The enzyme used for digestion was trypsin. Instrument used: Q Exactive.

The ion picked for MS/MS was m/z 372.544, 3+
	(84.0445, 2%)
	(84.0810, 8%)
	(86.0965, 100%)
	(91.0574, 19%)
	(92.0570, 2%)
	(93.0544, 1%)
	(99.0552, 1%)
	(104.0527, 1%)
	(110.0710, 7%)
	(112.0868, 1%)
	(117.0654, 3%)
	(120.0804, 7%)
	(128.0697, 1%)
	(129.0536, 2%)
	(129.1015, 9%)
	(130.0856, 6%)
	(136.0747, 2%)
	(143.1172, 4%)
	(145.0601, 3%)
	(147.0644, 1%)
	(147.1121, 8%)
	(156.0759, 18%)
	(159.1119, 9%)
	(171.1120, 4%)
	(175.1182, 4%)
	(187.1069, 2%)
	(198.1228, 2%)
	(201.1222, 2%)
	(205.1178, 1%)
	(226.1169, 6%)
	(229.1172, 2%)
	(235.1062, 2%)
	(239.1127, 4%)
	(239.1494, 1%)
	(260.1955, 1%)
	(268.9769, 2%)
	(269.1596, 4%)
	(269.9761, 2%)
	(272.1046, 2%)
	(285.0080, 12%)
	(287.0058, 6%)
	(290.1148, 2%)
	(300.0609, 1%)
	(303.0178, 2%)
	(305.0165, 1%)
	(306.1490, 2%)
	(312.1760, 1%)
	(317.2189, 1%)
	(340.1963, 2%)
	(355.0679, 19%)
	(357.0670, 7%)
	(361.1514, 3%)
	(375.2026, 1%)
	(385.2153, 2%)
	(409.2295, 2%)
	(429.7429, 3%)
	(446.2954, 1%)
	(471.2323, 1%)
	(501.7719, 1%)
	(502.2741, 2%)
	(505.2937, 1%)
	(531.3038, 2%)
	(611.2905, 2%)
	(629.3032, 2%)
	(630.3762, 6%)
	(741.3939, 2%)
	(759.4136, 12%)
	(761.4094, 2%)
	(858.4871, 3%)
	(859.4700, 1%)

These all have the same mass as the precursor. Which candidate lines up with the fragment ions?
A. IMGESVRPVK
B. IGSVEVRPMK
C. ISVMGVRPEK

IGSVEVRPMK (B). For the b and y ions, the match counts are 2 for A, 9 for B and 4 for C.

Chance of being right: 0.99
Ions assigned:
- 84.0445: immonium E-H2O
- 84.0810: immonium K-NH3
- 86.0965: immonium L/I
- 104.0527: immonium M
- 112.0868: immonium R-NH3
- 117.0654: internal-GS-CO
- 129.1015: y1-H2O
- 130.0856: y1-NH3
- 143.1172: a2
- 145.0601: internal-GS
- 147.1121: y1
- 159.1119: internal-SV-CO
- 171.1120: b2
- 187.1069: internal-SV
- 201.1222: internal-VE-CO
- 229.1172: internal-VE
- 375.2026: y3
- 385.2153: internal-EVR
- 429.7429: y7²⁺
- 501.7719: y9²⁺
- 531.3038: y4
- 630.3762: y5
- 759.4136: y6
- 858.4871: y7